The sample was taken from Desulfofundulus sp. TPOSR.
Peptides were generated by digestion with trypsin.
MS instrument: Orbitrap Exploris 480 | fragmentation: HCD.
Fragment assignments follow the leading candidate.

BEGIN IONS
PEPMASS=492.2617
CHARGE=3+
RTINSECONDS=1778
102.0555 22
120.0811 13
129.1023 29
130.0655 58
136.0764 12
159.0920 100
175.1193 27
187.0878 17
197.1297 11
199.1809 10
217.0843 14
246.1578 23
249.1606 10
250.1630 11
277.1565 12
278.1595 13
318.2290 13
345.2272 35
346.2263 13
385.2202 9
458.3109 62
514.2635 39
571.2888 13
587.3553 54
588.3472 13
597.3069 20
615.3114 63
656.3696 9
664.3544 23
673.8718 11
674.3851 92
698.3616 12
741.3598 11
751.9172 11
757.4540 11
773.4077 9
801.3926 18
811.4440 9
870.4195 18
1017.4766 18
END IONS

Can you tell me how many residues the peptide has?
Residue count: 12.

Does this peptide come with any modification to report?
No.

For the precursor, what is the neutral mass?
The neutral mass is 1473.763 Da, from (m/z − 1.00728) × 3.

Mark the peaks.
{"y1": 175.1193, "y2": 246.1578, "y3": 345.2272, "y4": 458.3109, "y5": 587.3553, "y6": 674.3851, "b3": 385.2202, "b4": 514.2635, "b5": 615.3114, "b6": 801.3926, "b8": 1017.4766, "y6-H2O": 656.3696, "b5-H2O": 597.3069, "b7-H2O": 870.4195, "int. SE": 217.0843, "imm. E": 102.0555, "imm. W": 159.0920}

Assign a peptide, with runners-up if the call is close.
RDLETWSELVAR
Confidence: 99%
Not ruled out: none close